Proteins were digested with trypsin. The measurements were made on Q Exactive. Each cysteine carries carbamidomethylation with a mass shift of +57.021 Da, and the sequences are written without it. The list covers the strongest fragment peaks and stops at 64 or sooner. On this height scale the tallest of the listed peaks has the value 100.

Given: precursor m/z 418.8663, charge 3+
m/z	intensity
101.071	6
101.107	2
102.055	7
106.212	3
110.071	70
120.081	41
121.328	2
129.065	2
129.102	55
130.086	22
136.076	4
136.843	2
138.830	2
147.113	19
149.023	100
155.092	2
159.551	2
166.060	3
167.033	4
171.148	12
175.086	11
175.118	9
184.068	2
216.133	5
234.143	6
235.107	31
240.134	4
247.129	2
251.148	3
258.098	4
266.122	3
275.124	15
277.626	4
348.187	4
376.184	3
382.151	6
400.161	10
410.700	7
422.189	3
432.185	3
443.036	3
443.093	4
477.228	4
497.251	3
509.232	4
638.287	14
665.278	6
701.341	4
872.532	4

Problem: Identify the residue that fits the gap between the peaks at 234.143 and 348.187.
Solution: The residue mass of asparagine (N) is 114.043, which matches the gap of 114.044.

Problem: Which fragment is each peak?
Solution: {"y1 +K": 147.113, "y2 +S": 234.143, "y3 +N": 348.187, "y4 +E": 477.228, "b3 +DFH": 400.161, "b5 +HQ": 665.278, "y1-18": 129.102, "y1-17": 130.086, "y2-18": 216.133, "y6-17": 701.341, "b3-18": 382.151, "a2": 235.107, "HH-28 internal": 247.129, "HQ internal": 266.122, "HH internal": 275.124, "FHH internal": 422.189, "imm. Q": 101.071, "imm. K": 101.107, "imm. E": 102.055, "imm. H": 110.071, "imm. F": 120.081}

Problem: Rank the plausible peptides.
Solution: DFHHQLENSK
Certainty: confident